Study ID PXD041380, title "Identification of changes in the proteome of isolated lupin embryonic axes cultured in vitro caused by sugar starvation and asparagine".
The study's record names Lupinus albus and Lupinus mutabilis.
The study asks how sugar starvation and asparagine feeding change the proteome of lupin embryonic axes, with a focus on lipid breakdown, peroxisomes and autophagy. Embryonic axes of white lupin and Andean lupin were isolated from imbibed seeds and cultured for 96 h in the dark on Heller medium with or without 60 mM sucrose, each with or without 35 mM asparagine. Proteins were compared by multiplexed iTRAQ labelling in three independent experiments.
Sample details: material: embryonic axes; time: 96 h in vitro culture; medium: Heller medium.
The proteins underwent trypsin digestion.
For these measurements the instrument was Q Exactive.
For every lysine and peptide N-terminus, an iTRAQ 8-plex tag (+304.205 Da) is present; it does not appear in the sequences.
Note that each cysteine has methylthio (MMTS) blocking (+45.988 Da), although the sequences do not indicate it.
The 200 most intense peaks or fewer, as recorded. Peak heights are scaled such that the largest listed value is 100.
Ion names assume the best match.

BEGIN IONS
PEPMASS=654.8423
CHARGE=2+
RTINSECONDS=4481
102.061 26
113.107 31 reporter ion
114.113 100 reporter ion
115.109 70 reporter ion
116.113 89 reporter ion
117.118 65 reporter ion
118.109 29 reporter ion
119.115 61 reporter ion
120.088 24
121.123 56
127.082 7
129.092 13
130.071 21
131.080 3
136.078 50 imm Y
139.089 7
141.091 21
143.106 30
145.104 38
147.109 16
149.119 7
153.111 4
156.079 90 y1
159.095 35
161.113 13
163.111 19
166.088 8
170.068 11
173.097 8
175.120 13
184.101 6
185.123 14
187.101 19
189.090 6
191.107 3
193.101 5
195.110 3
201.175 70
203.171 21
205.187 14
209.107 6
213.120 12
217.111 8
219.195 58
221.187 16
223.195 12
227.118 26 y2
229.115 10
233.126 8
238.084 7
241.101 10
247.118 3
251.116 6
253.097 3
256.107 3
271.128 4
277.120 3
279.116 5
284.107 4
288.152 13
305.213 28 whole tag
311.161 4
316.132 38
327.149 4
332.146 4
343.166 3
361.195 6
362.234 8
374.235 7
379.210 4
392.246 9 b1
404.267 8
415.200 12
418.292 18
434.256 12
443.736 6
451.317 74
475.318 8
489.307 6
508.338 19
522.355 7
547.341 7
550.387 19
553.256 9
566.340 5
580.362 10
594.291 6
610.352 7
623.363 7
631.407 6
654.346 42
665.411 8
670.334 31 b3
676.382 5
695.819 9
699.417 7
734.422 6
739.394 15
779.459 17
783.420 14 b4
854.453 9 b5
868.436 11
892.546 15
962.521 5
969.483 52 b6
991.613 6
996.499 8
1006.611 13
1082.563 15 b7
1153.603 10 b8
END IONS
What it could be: {"SYDLADLAH": "99%"}
Formula: C51[13C]7H89N14[15N]O19
Calculated mass: 1307.6664 Da
Share of listed intensity explained: 39%
Bond coverage: 7 of 8
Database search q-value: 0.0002
Order not shown by the fragments: Y2-D3